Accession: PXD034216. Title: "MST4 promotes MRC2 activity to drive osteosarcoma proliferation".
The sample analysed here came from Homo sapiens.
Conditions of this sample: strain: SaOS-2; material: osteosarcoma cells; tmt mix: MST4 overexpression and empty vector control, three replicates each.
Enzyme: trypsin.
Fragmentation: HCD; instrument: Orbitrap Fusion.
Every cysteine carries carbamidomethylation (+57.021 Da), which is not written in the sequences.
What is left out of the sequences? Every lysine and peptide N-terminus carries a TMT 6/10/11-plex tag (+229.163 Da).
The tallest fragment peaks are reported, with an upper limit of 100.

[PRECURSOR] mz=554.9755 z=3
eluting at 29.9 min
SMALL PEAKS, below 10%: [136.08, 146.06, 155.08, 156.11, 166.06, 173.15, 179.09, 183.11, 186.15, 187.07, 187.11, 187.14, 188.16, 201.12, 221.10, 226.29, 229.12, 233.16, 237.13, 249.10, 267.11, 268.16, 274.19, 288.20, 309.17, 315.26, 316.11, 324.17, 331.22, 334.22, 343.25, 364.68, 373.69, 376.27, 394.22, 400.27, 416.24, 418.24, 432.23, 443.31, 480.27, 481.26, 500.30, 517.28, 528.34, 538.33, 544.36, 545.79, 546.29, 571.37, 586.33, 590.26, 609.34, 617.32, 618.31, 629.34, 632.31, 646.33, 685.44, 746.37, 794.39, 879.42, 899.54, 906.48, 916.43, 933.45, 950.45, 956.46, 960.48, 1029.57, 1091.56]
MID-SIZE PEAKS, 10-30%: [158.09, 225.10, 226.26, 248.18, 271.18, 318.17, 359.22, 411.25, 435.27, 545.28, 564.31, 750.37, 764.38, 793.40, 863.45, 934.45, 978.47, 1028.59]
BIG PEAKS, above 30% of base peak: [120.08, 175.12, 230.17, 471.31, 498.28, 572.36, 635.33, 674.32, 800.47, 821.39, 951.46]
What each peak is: y1-NH3 = 158.09, y1 = 175.12, internal ID-CO = 201.12, internal HS = 225.10, internal ID = 229.12, intact tag = 230.17, internal HV = 237.13, internal EH-H2O = 249.10, internal EH = 267.11, y2 = 274.19, y5-H2O^2+ = 309.17, a1 = 315.26, y5^2+ = 318.17, internal SHV = 324.17, b1 = 343.25, y6-H2O^2+ = 373.69, y3-NH3 = 394.22, b2 = 400.27, y3 = 411.25, y7^2+ = 432.23, a3 = 443.31, b3 = 471.31, y4-H2O = 480.27, y4-NH3 = 481.26, y4 = 498.28, a4 = 544.36, y9^2+ = 546.29, b4 = 572.36, y5-H2O = 617.32, y5-NH3 = 618.31, y5 = 635.33, b5 = 685.44, y6-H2O = 746.37, y6 = 764.38, b6 = 800.47, y7 = 863.45, b7 = 899.54, y8 = 978.47, b8 = 1028.59, y9 = 1091.56
Rank 1: LGATIDVEHSHVR
Reliability: 99%
Modified residues: only the fixed ones | Formula: C69[13C]4H120N21[15N]O22 | Theoretical neutral mass: 1661.9052 Da | Mass error: -0.3 ppm | Cleavages seen: 12 of 12 | Protein match: Ras-related GTP-binding protein A (RRAGA, Q7L523) | Position in protein: 39-51 | Species: Homo sapiens | Precursor neutral mass: 1661.905 Da | Order taken from the database: none